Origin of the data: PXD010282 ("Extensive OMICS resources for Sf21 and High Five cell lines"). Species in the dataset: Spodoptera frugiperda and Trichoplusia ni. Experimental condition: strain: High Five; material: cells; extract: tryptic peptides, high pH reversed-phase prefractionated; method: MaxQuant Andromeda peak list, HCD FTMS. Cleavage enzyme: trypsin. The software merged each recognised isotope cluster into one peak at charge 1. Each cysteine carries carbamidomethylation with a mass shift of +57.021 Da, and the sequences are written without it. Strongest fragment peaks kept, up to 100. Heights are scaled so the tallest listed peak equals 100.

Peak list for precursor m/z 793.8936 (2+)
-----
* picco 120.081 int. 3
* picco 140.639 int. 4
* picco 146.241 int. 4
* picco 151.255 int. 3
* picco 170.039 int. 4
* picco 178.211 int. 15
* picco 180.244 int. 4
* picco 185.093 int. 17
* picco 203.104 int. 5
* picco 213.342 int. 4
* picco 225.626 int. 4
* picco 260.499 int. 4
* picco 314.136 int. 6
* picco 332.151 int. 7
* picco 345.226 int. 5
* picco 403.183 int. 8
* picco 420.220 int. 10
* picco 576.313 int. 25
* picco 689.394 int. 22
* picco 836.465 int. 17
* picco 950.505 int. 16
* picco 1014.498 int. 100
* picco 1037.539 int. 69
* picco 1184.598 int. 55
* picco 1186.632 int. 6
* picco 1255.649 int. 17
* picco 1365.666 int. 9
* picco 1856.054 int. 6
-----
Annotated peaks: 420.220 -> y4; 576.313 -> y6 +GV; 689.394 -> y7 +L; 836.465 -> y8 +F; 950.505 -> y9 +N; 1037.539 -> y10 +S; 1184.598 -> y11 +F; 1255.649 -> y12 +A; 203.104 -> b2 +TT; 332.151 -> b3 +E; 403.183 -> b4 +A; 185.093 -> b2-H2O; 314.136 -> b3-H2O; 120.081 -> Imm-F
Sequence: TTEAFSNFLGVGSTR
ID confidence: secure, 99%
Modified residues: none
Calculated monoisotopic mass: 1585.7736 Da
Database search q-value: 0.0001
Taxon: Trichoplusia ni
Neutral mass: 1585.773 Da